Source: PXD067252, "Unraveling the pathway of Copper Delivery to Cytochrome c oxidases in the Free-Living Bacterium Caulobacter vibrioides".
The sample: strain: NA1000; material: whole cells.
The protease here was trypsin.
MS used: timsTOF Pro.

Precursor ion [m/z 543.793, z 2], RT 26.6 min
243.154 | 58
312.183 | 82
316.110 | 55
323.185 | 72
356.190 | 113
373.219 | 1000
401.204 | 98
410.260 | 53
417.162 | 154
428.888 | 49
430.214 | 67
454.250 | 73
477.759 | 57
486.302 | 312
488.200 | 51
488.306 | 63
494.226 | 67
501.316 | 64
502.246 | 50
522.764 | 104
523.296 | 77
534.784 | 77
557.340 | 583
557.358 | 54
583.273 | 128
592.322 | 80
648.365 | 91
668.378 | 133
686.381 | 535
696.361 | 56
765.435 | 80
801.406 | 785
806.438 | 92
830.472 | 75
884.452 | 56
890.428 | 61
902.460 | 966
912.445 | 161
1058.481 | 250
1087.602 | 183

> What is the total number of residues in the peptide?
The peptide has 10 residues.

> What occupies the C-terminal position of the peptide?
R, arginine.

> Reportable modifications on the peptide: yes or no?
No reportable modification.

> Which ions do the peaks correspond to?
373.219 y3, 902.460 y8, 801.406 y7, 557.340 y5, 686.381 y6, 486.302 y4, 417.162 internal TDEA, 668.378 y6-H2O, 583.273 b6-H2O, 356.190 y3-NH3, 401.204 b4, 534.784 precursor-H2O++, 884.452 y8-H2O, 696.361 b7-H2O

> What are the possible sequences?
1) ALTDEAIPTR 0.99

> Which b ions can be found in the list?
b4.

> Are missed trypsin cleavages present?
There are none.